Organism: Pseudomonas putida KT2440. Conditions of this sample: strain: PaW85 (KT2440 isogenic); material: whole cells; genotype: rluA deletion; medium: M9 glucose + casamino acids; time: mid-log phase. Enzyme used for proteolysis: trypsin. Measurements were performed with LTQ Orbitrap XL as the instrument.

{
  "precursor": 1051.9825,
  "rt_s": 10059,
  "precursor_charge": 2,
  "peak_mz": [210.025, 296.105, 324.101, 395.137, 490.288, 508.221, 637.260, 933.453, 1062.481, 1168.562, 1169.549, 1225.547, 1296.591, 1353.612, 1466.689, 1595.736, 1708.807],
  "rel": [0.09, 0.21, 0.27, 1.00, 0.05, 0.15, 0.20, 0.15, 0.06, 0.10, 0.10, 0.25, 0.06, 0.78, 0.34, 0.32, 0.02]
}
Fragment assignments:
490.288	y4
933.453	y9
1062.481	y10 +E
1225.547	y11 +Y
1296.591	y12 +A
1353.612	y13 +G
1466.689	y14 +I
1595.736	y15 +E
1708.807	y16 +I
324.101	b2 +C(+57.02)Y
395.137	b3 +A
508.221	b4 +I
637.260	b5 +E
296.105	a2
Best candidate: C(+57.02)YAIEIGAYEGDEAATLEK
Chance of being right: 99%
Modified residues: carbamidomethylation on C1 | Elemental formula: C91H139N21O34S | Monoisotopic mass: 2101.9514 Da | Error: -0.5 ppm | Matched intensity: 93% | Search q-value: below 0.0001 | Protein's organism: Pseudomonas putida | Precursor neutral mass: 2101.950 Da